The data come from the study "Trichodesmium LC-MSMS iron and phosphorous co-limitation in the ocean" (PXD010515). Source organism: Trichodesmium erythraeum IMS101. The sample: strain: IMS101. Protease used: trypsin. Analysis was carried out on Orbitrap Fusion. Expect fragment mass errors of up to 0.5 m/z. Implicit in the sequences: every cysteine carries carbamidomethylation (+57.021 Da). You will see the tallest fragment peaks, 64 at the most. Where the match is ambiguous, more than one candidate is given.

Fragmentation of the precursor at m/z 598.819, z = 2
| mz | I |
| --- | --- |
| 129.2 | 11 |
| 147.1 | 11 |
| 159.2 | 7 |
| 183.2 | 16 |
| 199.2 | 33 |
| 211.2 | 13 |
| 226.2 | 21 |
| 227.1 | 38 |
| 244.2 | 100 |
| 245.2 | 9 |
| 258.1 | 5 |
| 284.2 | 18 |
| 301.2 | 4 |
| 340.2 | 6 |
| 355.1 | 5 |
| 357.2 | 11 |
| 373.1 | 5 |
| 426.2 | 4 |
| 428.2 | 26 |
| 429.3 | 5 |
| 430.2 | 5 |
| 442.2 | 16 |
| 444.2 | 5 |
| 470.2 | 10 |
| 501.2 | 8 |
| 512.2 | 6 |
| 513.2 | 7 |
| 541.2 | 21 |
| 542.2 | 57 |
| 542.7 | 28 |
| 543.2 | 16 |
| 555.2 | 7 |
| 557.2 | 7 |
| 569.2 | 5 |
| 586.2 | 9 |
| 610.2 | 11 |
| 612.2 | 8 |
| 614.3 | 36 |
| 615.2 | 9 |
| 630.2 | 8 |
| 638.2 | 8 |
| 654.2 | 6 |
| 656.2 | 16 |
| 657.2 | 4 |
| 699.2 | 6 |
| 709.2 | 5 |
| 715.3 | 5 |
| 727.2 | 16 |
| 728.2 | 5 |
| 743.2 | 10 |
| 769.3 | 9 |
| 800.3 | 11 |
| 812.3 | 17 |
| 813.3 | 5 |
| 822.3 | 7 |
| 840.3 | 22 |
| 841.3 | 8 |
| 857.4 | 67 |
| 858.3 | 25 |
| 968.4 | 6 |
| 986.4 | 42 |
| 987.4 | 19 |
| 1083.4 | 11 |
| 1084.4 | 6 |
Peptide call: LPEGWADALPK
Confidence in the match: almost certain
PTMs: none; Theoretical neutral mass: 1195.6237 Da; Source protein: Transketolase (Tery_0450, Q119B5); Protein's organism: Trichodesmium erythraeum; Observed mass: 1195.623 Da; Order not shown by the fragments: none
Explained peaks: {"y1": 147.1, "y2": 244.2, "y3": 357.2, "y4": 428.2, "y5": 543.2, "y6": 614.3, "y7": 800.3, "y8": 857.4, "y9": 986.4, "y10": 1083.4, "y10++": 542.2, "b2": 211.2, "b6": 654.2, "b7": 769.3, "b8": 840.3, "y9-H2O": 968.4, "b8-H2O": 822.3, "a2": 183.2, "a5": 555.2, "a8": 812.3, "W immonium": 159.2, "y6 iso1": 615.2, "b8 iso1": 841.3, "y8 iso1": 858.3, "y9 iso1": 987.4, "y10 iso1": 1084.4}